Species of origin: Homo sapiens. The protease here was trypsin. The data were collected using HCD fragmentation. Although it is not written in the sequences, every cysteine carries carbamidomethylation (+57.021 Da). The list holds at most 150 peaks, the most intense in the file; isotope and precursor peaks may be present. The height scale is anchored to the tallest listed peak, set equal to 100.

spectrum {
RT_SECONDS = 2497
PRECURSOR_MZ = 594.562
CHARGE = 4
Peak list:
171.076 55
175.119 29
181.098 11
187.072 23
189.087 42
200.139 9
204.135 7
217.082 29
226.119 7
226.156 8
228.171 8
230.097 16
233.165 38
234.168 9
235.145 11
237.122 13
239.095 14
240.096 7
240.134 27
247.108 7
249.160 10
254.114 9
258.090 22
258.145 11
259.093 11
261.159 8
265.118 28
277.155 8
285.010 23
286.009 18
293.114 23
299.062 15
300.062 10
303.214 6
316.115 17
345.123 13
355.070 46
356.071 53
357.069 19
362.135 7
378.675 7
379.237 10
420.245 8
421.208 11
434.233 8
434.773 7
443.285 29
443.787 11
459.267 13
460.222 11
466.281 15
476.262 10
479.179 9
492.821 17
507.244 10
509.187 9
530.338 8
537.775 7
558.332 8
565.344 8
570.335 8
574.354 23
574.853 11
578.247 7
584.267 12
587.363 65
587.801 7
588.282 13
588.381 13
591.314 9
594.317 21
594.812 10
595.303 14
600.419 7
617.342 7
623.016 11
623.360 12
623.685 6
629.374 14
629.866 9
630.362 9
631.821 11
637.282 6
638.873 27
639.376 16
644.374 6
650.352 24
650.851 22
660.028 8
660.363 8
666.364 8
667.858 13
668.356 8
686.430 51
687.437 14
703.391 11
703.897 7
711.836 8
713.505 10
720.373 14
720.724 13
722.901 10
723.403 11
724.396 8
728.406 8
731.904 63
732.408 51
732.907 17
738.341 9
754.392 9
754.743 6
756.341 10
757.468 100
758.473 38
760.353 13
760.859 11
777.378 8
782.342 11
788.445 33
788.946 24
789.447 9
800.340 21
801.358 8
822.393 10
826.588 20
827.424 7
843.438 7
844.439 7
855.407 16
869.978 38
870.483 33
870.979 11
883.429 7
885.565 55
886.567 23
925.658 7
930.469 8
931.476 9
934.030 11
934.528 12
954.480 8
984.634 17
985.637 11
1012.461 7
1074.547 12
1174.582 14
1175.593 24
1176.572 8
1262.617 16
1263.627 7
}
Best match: N[Deamidated]TYEKYLGEEYVKAVGNLRK (confident)
Modifications: deamidation on N1; Chemical formula: C107H167N27O34; Share of listed intensity explained: 53%; Cleavages seen: 15 of 19; Protein match: Serotransferrin (TF, P02787); Position in protein: 664-683; Stretches of unproven order: N1-T2, Y3-E4, N17-L18, R19-K20
Fragment annotation: y2 (303.214), y4 (530.338), y5 (587.363), y6 (686.430), y7 (757.468), y7++ (379.237), y8 (885.565), y8++ (443.285), y9 (984.634), y9++ (492.821), y10++ (574.354), y11++ (638.873), y12++ (703.391), y13++ (731.904), y14++ (788.445), y15++ (869.978), y16++ (934.030), y16+++ (623.016), b2 (217.082), b4 (509.187), b5 (637.282), b6 (800.340), y3-NH3++ (200.139), y5-NH3 (570.335), y8-NH3++ (434.773), y11-H2O++ (629.866), y11-NH3++ (630.362), y13-H2O++ (722.901), b3-H2O (362.135), b6-H2O (782.342), a2 (189.087), internal GE (187.072), internal VK (228.171), internal TY-CO (237.122), internal EK-H2O (240.134), internal TY-H2O (247.108), internal YL-CO (249.160), internal EK (258.145), internal EE (259.093), internal TY (265.118), internal YL (277.155), internal YE (293.114), internal GEE (316.115), internal YEK (421.208), internal GEEY (479.179), internal YEKY (584.267), y8++ iso1 (443.787), y10++ iso1 (574.853), y11++ iso1 (639.376), y6 iso1 (687.437), y12++ iso1 (703.897), y13-H2O++ iso1 (723.403), y13++ iso1 (732.408), y13++ iso2 (732.907), y7 iso1 (758.473), y14++ iso1 (788.946), y14++ iso2 (789.447), y15++ iso1 (870.483), y15++ iso2 (870.979), y8 iso1 (886.567), y16++ iso1 (934.528), y9 iso1 (985.637)